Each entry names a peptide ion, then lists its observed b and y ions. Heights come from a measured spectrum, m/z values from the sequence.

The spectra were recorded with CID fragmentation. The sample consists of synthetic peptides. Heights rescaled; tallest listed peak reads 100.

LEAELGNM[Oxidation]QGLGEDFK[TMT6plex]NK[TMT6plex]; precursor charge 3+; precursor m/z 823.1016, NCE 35
1. 243.134 (rel. int. 1) "b2"
2. 314.171 (rel. int. 6) "b3"
3. 376.276 (rel. int. 9) "y1"
4. 424.292 (rel. int. 5) "y3++"
5. 443.214 (rel. int. 7) "b4"
6. 490.319 (rel. int. 4) "y2"
7. 497.826 (rel. int. 14) "y4++"
8. 555.340 (rel. int. 13) "y5++"
9. 556.298 (rel. int. 9) "b5"
10. 613.319 (rel. int. 5) "b6"
11. 619.861 (rel. int. 5) "y6++"
12. 648.372 (rel. int. 54) "y7++"
13. 704.914 (rel. int. 9) "y8++"
14. 727.362 (rel. int. 4) "b7"
15. 733.424 (rel. int. 48) "y9++"
16. 797.454 (rel. int. 21) "y10++"
17. 847.577 (rel. int. 3) "y3"
18. 870.971 (rel. int. 20) "y11++"
19. 874.398 (rel. int. 3) "b8"
20. 927.993 (rel. int. 26) "y12++"
21. 956.504 (rel. int. 100) "y13++"
22. 989.493 (rel. int. 5) "b16++"
23. 994.645 (rel. int. 2) "y4"
24. 1002.456 (rel. int. 5) "b9"
25. 1013.046 (rel. int. 42) "y14++"
26. 1046.515 (rel. int. 6) "b17++"
27. 1059.478 (rel. int. 2) "b10"
28. 1077.567 (rel. int. 8) "y15++"
29. 1113.085 (rel. int. 8) "y16++"
30. 1172.562 (rel. int. 5) "b11"
31. 1358.626 (rel. int. 1) "b13"
32. 1473.653 (rel. int. 2) "b14"

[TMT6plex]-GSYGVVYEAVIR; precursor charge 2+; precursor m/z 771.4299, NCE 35
1. 287.192 (rel. int. 9) "b1"
2. 288.203 (rel. int. 3) "y2"
3. 374.224 (rel. int. 12) "b2"
4. 375.711 (rel. int. 6) "y6++"
5. 387.271 (rel. int. 6) "y3"
6. 458.309 (rel. int. 76) "y4"
7. 537.287 (rel. int. 15) "b3"
8. 587.351 (rel. int. 15) "y5"
9. 594.308 (rel. int. 32) "b4"
10. 628.338 (rel. int. 12) "y11++"
11. 693.377 (rel. int. 91) "b5"
12. 750.414 (rel. int. 100) "y6"
13. 792.445 (rel. int. 88) "b6"
14. 849.483 (rel. int. 50) "y7"
15. 948.551 (rel. int. 12) "y8"
16. 955.509 (rel. int. 29) "b7"
17. 1005.573 (rel. int. 38) "y9"
18. 1084.551 (rel. int. 76) "b8"
19. 1155.588 (rel. int. 35) "b9"
20. 1168.636 (rel. int. 26) "y10"
21. 1254.657 (rel. int. 38) "b10"
22. 1255.668 (rel. int. 32) "y11"
23. 1367.741 (rel. int. 26) "b11"

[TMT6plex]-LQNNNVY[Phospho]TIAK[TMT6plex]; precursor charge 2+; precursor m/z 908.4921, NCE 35
1. 343.254 (rel. int. 40) "b1"
2. 376.276 (rel. int. 100) "y1"
3. 447.313 (rel. int. 100) "y2"
4. 452.741 (rel. int. 1) "y5++"
5. 471.313 (rel. int. 52) "b2"
6. 559.296 (rel. int. 2) "y7++"
7. 560.397 (rel. int. 36) "y3"
8. 585.356 (rel. int. 49) "b3"
9. 661.445 (rel. int. 45) "y4"
10. 699.399 (rel. int. 61) "b4"
11. 737.369 (rel. int. 4) "y10++"
12. 813.442 (rel. int. 81) "b5"
13. 912.510 (rel. int. 28) "b6"
14. 1003.543 (rel. int. 46) "y6"
15. 1117.586 (rel. int. 50) "y7"
16. 1155.540 (rel. int. 26) "b7"
17. 1231.629 (rel. int. 42) "y8"
18. 1256.587 (rel. int. 14) "b8"
19. 1345.672 (rel. int. 40) "y9"
20. 1369.672 (rel. int. 35) "b9"
21. 1440.709 (rel. int. 77) "b10"

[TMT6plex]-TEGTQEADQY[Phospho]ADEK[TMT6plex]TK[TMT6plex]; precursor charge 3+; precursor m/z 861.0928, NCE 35
1. 331.218 (rel. int. 3) "b1"
2. 376.276 (rel. int. 5) "y1"
3. 417.794 (rel. int. 10) "y3++"
4. 460.260 (rel. int. 9) "b2"
5. 477.323 (rel. int. 6) "y2"
6. 482.316 (rel. int. 38) "y4++"
7. 517.282 (rel. int. 2) "b3"
8. 539.829 (rel. int. 5) "y5++"
9. 575.348 (rel. int. 4) "y6++"
10. 618.330 (rel. int. 4) "b4"
11. 696.862 (rel. int. 3) "y7++"
12. 746.388 (rel. int. 6) "b5"
13. 760.892 (rel. int. 4) "y8++"
14. 818.405 (rel. int. 5) "y9++"
15. 834.581 (rel. int. 100) "y3"
16. 875.431 (rel. int. 9) "b6"
17. 918.445 (rel. int. 2) "y11++"
18. 946.468 (rel. int. 7) "b7"
19. 963.624 (rel. int. 5) "y4"
20. 1032.998 (rel. int. 3) "y13++"
21. 1052.977 (rel. int. 7) "b14++"
22. 1061.495 (rel. int. 44) "b8"
23. 1078.651 (rel. int. 4) "y5"
24. 1103.501 (rel. int. 2) "b15++"
25. 1126.030 (rel. int. 1) "y15++"
26. 1149.688 (rel. int. 3) "y6"
27. 1189.553 (rel. int. 3) "b9"
28. 1432.583 (rel. int. 1) "b10"
29. 1503.620 (rel. int. 2) "b11"
30. 1520.776 (rel. int. 2) "y8"
31. 1618.647 (rel. int. 9) "b12"
32. 1747.690 (rel. int. 1) "b13"